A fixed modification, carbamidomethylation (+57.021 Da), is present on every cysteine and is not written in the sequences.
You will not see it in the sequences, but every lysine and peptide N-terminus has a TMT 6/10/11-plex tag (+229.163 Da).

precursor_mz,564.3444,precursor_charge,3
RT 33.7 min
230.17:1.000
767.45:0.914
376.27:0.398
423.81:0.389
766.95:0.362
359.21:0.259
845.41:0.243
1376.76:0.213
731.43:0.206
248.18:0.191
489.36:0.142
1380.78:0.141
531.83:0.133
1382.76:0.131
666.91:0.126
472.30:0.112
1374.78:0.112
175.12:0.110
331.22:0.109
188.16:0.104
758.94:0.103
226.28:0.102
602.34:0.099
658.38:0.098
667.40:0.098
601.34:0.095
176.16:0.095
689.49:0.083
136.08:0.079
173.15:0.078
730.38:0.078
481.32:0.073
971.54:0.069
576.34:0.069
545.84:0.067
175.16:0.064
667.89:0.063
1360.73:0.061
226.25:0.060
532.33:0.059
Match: EIEEDKLK (almost certain)
Precursor error: -0.5 ppm | Bond coverage: 7 of 7 | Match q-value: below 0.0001 | From protein: Protein polybromo-1 (PBRM1, Q86U86) | Protein positions: 913-920 | Observed mass: 1690.011 Da | Stretches of unproven order: none
Interpreted peaks: 230.17 [whole tag] | 331.22 [a1+] | 359.21 [b1+] | 376.27 [y1+] | 423.81 [y3++] | 472.30 [b2+] | 481.32 [y4++] | 489.36 [y2+] | 545.84 [y5++] | 601.34 [b3+] | 602.34 [int(EDK)] | 658.38 [b7++] | 666.91 [y7++] | 730.38 [b4+] | 845.41 [b5+]

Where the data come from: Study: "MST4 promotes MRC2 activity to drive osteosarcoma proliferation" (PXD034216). Species: Homo sapiens. Sample conditions: strain: SaOS-2; material: osteosarcoma cells; tmt mix: MST4 overexpression and empty vector control, three replicates each. Proteins were proteolysed with trypsin. Acquisition: HCD on Orbitrap Fusion.